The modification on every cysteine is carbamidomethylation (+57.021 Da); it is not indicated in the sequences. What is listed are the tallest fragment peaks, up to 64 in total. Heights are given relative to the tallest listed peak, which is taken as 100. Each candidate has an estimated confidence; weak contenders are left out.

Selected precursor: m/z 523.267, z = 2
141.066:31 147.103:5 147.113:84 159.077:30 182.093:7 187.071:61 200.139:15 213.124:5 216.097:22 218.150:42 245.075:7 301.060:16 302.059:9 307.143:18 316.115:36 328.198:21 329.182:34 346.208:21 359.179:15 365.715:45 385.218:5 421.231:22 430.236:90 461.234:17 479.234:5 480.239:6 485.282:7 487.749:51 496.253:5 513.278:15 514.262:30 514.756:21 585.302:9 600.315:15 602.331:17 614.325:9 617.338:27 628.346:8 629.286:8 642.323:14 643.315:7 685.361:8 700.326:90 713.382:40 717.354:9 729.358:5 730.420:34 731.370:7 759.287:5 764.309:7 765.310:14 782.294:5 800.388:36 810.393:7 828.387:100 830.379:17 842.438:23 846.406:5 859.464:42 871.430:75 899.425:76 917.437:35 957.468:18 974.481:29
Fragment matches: 147.11 = y1 +K | 218.15 = y2 +A | 346.21 = y3 +Q | 461.23 = y4 +D | 617.34 = y5 +R | 730.42 = y6 +L | 365.72 = y6^2 | 859.46 = y7 +E | 430.24 = y7^2 | 487.75 = y8^2 +D | 187.07 = b2 +AD | 316.12 = b3 +E | 585.30 = b5 +LR | 700.33 = b6 +D | 828.39 = b7 +Q | 899.43 = b8 +A | 200.14 = y2-18 | 328.20 = y3-18 | 329.18 = y3-17 | 600.32 = y5-17 | 842.44 = y7-17 | 421.23 = y7-18^2 | 957.47 = y8-17 | 479.23 = y8-17^2 | 159.08 = a2 | 800.39 = a7 | 871.43 = a8 | 514.26 = precursor-18^2 | 514.76 = precursor-17^2 | 245.08 = int. DE | 385.22 = int. LRD | 513.28 = int. LRDQ
Candidates:
#1 ADELRDQAK (99%)
Modifications: none; Formula: C42H72N14O17; Calculated monoisotopic mass: 1044.5200 Da; Matched intensity: 75%; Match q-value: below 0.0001; Protein match: Uncharacterized protein (AZI85_14590, A0A150WVF5); Species: Bdellovibrio bacteriovorus; Precursor neutral mass: 1044.519 Da

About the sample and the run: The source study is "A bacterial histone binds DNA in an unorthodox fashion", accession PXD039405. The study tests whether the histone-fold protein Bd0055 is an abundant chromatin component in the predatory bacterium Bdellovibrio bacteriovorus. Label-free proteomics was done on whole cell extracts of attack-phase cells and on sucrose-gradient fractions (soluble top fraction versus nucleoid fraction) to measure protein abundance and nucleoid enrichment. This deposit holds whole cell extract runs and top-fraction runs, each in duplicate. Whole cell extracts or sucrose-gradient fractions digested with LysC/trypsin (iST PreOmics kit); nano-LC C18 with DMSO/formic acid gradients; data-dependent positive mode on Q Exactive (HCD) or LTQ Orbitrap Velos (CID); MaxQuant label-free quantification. Sample conditions: organism: Bdellovibrio bacteriovorus; material: cells; extract: whole cell extract; method: Q Exactive, HCD, 120 min gradient. For digestion, trypsin was used. Fragment ions were generated by HCD.